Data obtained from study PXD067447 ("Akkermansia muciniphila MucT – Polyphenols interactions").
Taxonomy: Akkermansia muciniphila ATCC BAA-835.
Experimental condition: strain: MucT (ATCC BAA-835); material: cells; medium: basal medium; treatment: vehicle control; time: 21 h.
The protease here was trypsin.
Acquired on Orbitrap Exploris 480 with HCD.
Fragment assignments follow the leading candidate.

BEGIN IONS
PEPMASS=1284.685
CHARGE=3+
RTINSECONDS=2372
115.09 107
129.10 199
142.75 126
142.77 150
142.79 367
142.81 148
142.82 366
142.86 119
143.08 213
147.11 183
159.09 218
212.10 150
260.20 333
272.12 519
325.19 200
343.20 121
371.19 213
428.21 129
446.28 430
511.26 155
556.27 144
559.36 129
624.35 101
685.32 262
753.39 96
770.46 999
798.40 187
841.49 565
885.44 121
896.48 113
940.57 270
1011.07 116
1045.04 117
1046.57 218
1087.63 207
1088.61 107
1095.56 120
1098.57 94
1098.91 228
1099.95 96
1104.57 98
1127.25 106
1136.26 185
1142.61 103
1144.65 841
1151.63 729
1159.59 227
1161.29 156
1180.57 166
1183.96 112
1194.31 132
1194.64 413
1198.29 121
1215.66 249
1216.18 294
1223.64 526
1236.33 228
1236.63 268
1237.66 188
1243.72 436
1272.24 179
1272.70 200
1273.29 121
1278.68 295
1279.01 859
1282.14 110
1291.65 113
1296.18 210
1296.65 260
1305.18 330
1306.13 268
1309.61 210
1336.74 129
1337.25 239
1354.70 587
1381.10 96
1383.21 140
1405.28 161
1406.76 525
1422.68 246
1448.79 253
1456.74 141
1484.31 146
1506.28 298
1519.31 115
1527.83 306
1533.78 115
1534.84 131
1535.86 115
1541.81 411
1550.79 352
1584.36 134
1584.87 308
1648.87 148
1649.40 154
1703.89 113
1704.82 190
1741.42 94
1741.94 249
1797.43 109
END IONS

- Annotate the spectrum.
  147.11,y(1)
260.20,y(2)
446.28,y(3)
559.36,y(4)
770.46,y(6)
841.49,y(7)
940.57,y(8)
1087.63,y(9)
1144.65,y(10)
1243.72,y(11)
1046.57,y(18)²⁺
1151.63,y(20)²⁺
1272.24,y(22)²⁺
1336.74,y(23)²⁺
1405.28,y(24)²⁺
1448.79,y(25)²⁺
1484.31,y(26)²⁺
1527.83,y(27)²⁺
1584.36,y(28)²⁺
1648.87,y(29)²⁺
1741.42,y(31)²⁺
1194.31,y(32)³⁺
143.08,b(2)
272.12,b(3)
371.19,b(4)
428.21,b(5)
556.27,b(6)
685.32,b(7)
798.40,b(8)
885.44,b(9)
1180.57,b(12)
1309.61,b(13)
1422.68,b(14)
1550.79,b(15)
1045.04,b(20)²⁺
1095.56,b(21)²⁺
1159.59,b(22)²⁺
1223.64,b(23)²⁺
1305.18,b(24)²⁺
1354.70,b(25)²⁺
1383.21,b(26)²⁺
1456.74,b(27)²⁺
1506.28,b(28)²⁺
1541.81,b(29)²⁺
1703.89,b(32)²⁺
129.10,y(1)-H2O
1142.61,y(20)-H2O²⁺
1519.31,y(27)-NH3²⁺
1296.65,b(24)-NH3²⁺
115.09,a(2)
343.20,a(4)
1278.68,prec-H2O³⁺
1279.01,prec-NH3³⁺
212.10,internal-PN
325.19,internal-PNL
624.35,internal-PNLWI
159.09,immonium W
1194.64,y(32)³⁺+i
1337.25,y(23)²⁺+i
1584.87,y(28)²⁺+i
1741.94,y(31)²⁺+i

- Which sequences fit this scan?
  1) AAEVGQELSASHELKPIAQETQKYVGFVAPNLWIK | 0.99